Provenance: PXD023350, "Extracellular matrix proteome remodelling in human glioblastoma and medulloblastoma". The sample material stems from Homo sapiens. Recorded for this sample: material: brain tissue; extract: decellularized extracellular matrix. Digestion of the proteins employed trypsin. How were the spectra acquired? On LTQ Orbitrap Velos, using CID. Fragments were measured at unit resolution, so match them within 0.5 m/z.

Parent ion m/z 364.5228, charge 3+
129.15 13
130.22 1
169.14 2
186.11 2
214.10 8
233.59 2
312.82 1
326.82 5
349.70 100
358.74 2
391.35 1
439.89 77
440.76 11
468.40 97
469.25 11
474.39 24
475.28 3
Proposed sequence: (cam)-VGPEADKYR
How sure: fairly high, 85%
Chemical formula: C47H74N14O16
Calculated mass: 1090.5407 Da
Mass error: +5.3 ppm
Matched intensity: 56%
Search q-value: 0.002
Protein's organism: Homo sapiens
Labelled peaks:
129.15 13 a(1)
130.22 1 n/a
169.14 2 n/a
186.11 2 a(2)
214.10 8 b(2)
233.59 2 n/a
312.82 1 n/a
326.82 5 y(5)++
349.70 100 n/a
358.74 2 n/a
391.35 1 n/a
439.89 77 y(7)++
440.76 11 n/a
468.40 97 y(8)++
469.25 11 n/a
474.39 24 n/a
475.28 3 n/a